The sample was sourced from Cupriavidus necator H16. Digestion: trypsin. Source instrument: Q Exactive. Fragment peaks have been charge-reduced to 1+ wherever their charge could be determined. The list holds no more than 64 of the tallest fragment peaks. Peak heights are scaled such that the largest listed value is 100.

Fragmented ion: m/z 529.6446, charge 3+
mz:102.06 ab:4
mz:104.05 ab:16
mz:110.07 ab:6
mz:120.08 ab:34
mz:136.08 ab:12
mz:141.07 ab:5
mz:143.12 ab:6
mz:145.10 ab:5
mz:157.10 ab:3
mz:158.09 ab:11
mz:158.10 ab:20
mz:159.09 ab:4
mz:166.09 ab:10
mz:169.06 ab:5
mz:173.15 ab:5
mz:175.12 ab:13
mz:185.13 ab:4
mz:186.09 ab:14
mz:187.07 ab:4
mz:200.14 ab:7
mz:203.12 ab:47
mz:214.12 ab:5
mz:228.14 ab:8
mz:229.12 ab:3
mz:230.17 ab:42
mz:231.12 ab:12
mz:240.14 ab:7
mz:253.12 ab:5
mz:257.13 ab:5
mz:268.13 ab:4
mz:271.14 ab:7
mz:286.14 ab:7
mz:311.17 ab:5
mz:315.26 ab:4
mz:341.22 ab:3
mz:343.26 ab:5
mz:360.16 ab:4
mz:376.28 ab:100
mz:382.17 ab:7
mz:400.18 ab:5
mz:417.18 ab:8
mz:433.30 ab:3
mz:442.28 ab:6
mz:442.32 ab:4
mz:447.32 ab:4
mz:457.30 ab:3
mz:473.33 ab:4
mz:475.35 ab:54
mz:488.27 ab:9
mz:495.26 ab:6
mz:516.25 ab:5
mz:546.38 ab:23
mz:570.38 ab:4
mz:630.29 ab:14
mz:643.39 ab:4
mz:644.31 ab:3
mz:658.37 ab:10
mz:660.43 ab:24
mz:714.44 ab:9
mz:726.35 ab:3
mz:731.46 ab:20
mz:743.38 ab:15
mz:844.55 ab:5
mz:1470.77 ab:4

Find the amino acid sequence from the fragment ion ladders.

Precursor neutral mass is 1585.912 Da (m/z 529.6446, charge state 3+).

Reading the y ions from the C-terminus, with water plus a proton (19.018) as the start:
y1 376.28: +357.26 = K(+229.16)
y2 475.35: +99.07 = V
y3 546.38: +71.03 = A
y4 660.43: +114.05 = N
y5 731.46: +71.03 = A
y6 844.55: +113.09 = L/I
Remainder from the last y ion to MH+: 742.37 = a gap (residues unknown)

b-ion ladder, read starting at the N-terminus, from a single proton (1.007):
b2 231.12: +230.11 = a gap consistent with M + V
b3 360.16: +129.04 = E
b4 417.18: +57.02 = G
b5 516.25: +99.07 = V
b6 630.29: +114.04 = N
b7 743.38: +113.09 = L/I

So far the sequence reads {230.11}EGVNLLANAVK[+229.1629], with masses in place of the unread parts. Read L as L or I.

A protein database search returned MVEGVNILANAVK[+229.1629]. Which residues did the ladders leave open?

230.11 = MV (calculated 230.109)
Total: 1585.906 Da calculated, 1585.912 Da from the precursor.

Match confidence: very high, 99%
Peak annotations: 376.28 y(1); 475.35 y(2); 203.12 a(2); 230.17 whole tag; 660.43 y(4); 546.38 y(3); 731.46 y(5); 104.05 Imm-M; 743.38 b(7); 186.09 internal AN; 630.29 b(6); 231.12 b(2); 158.09 internal AN-CO; 714.44 y(5)-NH3; 417.18 b(4); 228.14 internal NI; 286.14 internal VEG; 200.14 internal NI-CO; 271.14 internal GVN; 844.55 y(6); 400.18 internal EGVN; 257.13 internal ANA; 516.25 b(5); 169.06 internal EG-H2O; 214.12 internal VN; 268.13 internal VEG-H2O; 102.06 Imm-E; 185.13 internal LA; 187.07 internal EG; 360.16 b(3); 157.10 internal GV; 341.22 internal NIL; 229.12 internal VE; 726.35 b(7)-NH3